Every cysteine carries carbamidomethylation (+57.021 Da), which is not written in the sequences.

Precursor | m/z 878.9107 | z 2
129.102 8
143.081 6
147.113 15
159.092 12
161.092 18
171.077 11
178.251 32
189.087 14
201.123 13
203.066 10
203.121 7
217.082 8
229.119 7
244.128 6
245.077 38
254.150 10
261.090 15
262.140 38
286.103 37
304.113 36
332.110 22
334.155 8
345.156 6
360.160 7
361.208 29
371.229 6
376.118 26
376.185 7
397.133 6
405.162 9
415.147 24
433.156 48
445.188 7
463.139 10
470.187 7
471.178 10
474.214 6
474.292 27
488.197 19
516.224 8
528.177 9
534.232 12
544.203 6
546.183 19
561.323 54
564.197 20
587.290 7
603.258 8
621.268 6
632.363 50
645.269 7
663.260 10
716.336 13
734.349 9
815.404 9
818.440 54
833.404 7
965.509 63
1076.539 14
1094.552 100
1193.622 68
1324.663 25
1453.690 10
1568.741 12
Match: TSDEMVEFWASLVDK [confident]
Backbone bonds with an ion: 13 of 14
Interpreted peaks: 129.102 (y1-H2O); 147.113 (y1); 159.092 (imm. W); 161.092 (a2); 171.077 (b2-H2O); 189.087 (b2); 201.123 (internal SL); 203.066 (internal SD); 217.082 (internal DE-CO); 229.119 (internal VE); 244.128 (y2-H2O); 245.077 (internal DE); 261.090 (internal EM); 262.140 (y2); 286.103 (b3-H2O); 304.113 (b3); 332.110 (internal SDE); 334.155 (internal FW); 345.156 (internal WAS); 360.160 (internal EMV); 361.208 (y3); 371.229 (internal ASLV); 376.118 (internal DEM); 376.185 (internal VEF); 405.162 (a4); 415.147 (b4-H2O); 433.156 (b4); 474.292 (y4); 534.232 (internal EFWA); 546.183 (b5-H2O); 561.323 (y5); 564.197 (b5); 632.363 (y6); 663.260 (b6); 818.440 (y7); 965.509 (y8); 1076.539 (y9-H2O); 1094.552 (y9); 1193.622 (y10); 1324.663 (y11); 1568.741 (y13)

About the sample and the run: The biological material was derived from Moorella thermoacetica ATCC 39073. Protease: trypsin. Precursors were fragmented using HCD; instrument: Orbitrap Fusion Lumos.